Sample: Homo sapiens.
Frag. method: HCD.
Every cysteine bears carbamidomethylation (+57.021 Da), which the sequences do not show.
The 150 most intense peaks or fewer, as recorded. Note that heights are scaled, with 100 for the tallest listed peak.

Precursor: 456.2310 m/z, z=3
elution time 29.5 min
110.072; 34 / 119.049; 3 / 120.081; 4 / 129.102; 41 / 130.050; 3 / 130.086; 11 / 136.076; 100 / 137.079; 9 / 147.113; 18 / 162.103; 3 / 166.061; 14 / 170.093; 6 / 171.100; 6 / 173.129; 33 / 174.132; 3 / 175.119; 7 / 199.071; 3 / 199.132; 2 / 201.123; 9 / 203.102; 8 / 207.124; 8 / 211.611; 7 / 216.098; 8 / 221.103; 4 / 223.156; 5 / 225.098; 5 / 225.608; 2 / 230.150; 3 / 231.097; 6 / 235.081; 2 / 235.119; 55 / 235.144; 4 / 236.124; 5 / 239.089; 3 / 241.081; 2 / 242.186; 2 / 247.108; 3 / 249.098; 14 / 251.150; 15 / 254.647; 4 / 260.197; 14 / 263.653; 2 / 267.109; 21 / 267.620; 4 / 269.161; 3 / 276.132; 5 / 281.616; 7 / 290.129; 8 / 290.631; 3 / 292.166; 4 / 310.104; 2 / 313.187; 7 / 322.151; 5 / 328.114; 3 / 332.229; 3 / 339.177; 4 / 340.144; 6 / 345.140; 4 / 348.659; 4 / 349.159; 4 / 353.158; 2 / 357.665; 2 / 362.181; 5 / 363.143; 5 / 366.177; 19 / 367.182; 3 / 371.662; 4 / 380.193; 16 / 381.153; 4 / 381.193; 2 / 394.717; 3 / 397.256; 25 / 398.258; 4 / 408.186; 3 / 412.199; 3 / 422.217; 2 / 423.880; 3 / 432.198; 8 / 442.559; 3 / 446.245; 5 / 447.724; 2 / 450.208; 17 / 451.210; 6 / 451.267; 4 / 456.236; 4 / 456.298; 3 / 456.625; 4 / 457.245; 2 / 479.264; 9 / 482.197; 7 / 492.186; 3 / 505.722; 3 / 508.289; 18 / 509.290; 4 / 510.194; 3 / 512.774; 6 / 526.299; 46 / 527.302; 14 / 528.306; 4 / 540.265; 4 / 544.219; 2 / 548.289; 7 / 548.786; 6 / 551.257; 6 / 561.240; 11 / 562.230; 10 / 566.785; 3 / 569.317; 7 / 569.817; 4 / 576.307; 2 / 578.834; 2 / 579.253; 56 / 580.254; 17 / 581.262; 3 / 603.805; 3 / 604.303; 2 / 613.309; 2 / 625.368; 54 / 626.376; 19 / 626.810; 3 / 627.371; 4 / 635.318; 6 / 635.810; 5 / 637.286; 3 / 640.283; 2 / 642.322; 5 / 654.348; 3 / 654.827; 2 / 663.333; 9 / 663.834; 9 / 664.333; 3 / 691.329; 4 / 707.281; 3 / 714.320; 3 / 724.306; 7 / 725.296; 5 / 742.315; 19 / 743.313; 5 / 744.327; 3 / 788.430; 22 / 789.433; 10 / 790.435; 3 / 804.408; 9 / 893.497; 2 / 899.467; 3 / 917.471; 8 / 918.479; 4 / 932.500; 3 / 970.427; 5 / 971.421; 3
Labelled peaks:
147.113: y(1) +K
260.197: y(2) +L
397.256: y(3) +H
199.132: y(3)^2
526.299: y(4) +E
263.653: y(4)^2
625.368: y(5) +V
313.187: y(5)^2
788.430: y(6) +Y
394.717: y(6)^2
917.471: y(7) +E
566.785: y(9)^2 +SQ
635.318: y(10)^2 +H
423.880: y(10)^3
235.119: b(2) +PH
322.151: b(3) +S
450.208: b(4) +Q
225.608: b(4)^2
579.253: b(5) +E
290.129: b(5)^2
742.315: b(6) +Y
371.662: b(6)^2
970.427: b(8) +VE
129.102: y(1)-18
130.086: y(1)-17
242.186: y(2)-18
508.289: y(4)-18
254.647: y(4)-18^2
899.467: y(7)-18
432.198: b(4)-18
561.240: b(5)-18
562.230: b(5)-17
281.616: b(5)-17^2
724.306: b(6)-18
725.296: b(6)-17
207.124: a(2)
422.217: a(4)
551.257: a(5)
714.320: a(6)
216.098: int SQ
223.156: int HL-28
225.098: int HS
249.098: int EH-18
251.150: int HL
267.109: int EH
345.140: int SQE
353.158: int HSQ
362.181: int EHL-18
366.177: int VEH
380.193: int EHL
479.264: int VEHL
482.197: int HSQE
110.072: imm(H)
136.076: imm(Y)
137.079: imm(Y) 13C
236.124: b(2) 13C
290.631: b(5)^2 13C
367.182: int VEH 13C
381.193: int EHL 13C
398.258: y(3) 13C
451.210: b(4) 13C
509.290: y(4)-18 13C
527.302: y(4) 13C
528.306: y(4) 13C2
580.254: b(5) 13C
581.262: b(5) 13C2
626.376: y(5) 13C
743.313: b(6) 13C
789.433: y(6) 13C
790.435: y(6) 13C2
918.479: y(7) 13C
Putative peptide: PHSQEYVEHLK
Match probability: 0.99
Other contenders: nothing close
Modifications: none
Precursor error: +2.5 ppm
Bond coverage: 10 of 10
Measured neutral mass: 1365.671 Da
Residues whose order the peaks leave open: none